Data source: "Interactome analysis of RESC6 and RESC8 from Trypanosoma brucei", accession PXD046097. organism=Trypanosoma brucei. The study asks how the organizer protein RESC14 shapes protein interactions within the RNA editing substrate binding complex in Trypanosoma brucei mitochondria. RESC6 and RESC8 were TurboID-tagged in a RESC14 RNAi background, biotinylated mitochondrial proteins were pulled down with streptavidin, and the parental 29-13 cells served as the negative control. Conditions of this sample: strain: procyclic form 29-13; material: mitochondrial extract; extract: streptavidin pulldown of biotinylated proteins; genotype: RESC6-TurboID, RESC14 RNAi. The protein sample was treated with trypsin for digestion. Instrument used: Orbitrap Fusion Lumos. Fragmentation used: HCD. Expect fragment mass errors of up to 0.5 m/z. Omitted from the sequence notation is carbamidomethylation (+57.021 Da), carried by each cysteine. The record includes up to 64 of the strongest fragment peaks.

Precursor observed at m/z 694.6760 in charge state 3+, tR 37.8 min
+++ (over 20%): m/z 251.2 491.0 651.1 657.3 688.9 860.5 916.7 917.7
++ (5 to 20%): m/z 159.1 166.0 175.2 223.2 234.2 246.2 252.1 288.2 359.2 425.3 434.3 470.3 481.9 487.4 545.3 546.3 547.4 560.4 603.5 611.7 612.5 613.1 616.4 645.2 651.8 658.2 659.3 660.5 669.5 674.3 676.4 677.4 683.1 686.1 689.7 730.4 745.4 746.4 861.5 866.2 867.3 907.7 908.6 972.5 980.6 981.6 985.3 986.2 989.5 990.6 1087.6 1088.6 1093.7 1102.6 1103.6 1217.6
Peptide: LHTLRDEDLEDEEQLAR, 99%
Formula: C86H140N26O34
Calculated monoisotopic mass: 2081.0025 Da
Mass error: +1.7 ppm
Bonds covered: 13 of 16
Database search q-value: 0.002
Protein match: RanBP2-type domain-containing protein (Tb10.70.1120, Q38B22)
Organism: Trypanosoma brucei
Stretches of unproven order: L4-E7
Fragment matches: 175.2 = y(1) +R, 246.2 = y(2) +A, 359.2 = y(3) +L, 487.4 = y(4) +Q, 616.4 = y(5) +E, 745.4 = y(6) +E, 860.5 = y(7) +D, 989.5 = y(8) +E, 1102.6 = y(9) +L, 1217.6 = y(10) +D, 866.2 = y(14) 2+, 916.7 = y(15) 2+ +T, 985.3 = y(16) 2+ +H, 657.3 = y(16) 3+, 251.2 = b(2) +LH, 980.6 = b(8), 491.0 = b(8) 2+, 1093.7 = b(9) +L, 547.4 = b(9) 2+, 669.5 = b(11) 2+ +ED, 470.3 = y(4)-NH3, 972.5 = y(8)-NH3, 907.7 = y(15)-H2O 2+, 481.9 = b(8)-H2O 2+, 660.5 = b(11)-H2O 2+, 223.2 = a(2), 688.9 = parent-H2O 3+, 746.4 = y(6) isotope, 861.5 = y(7) isotope, 981.6 = b(8) isotope, 990.6 = y(8) isotope, 1103.6 = y(9) isotope